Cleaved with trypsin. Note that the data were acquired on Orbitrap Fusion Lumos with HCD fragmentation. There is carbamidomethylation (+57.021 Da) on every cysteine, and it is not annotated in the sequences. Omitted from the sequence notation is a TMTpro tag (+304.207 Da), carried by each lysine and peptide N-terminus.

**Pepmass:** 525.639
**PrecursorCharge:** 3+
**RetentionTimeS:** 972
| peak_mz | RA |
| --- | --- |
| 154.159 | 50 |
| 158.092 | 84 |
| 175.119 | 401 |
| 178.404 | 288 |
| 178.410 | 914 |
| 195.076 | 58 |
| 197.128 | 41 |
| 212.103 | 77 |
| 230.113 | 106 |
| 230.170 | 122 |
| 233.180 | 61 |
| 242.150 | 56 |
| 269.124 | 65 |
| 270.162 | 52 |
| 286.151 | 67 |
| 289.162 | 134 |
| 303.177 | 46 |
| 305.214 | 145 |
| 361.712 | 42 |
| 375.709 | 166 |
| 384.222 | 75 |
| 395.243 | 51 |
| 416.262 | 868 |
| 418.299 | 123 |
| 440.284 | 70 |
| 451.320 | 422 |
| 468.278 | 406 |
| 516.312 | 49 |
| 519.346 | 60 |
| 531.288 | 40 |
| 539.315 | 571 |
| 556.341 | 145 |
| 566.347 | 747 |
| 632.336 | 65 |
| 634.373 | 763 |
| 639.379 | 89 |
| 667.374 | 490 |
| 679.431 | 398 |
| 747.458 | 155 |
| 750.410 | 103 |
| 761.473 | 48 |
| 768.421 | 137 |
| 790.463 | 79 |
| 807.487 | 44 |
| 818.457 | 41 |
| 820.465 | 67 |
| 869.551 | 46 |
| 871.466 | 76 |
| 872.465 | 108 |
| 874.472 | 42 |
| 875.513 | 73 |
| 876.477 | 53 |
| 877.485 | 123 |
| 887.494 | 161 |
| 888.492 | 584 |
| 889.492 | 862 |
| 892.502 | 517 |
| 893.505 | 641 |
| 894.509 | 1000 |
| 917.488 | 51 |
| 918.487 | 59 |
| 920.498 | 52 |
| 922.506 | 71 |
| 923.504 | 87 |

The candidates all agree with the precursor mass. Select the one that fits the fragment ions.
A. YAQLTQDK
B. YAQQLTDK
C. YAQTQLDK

C = YAQTQLDK. b and y ions matched to peaks: 5 for A, 5 for B and 8 for C.

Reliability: near certain
Peak labels: 566.35 (y(2)); 539.32 (b(2)); 667.37 (b(3)); 451.32 (y(1)); 468.28 (b(1)); 679.43 (y(3)); 305.21 (cleaved tag); 768.42 (b(4)); 750.41 (b(4)-18); 639.38 (a(3)); 790.46 (y(4)-17); 440.28 (a(1)); 395.24 (y(4)-18^2+); 807.49 (y(4))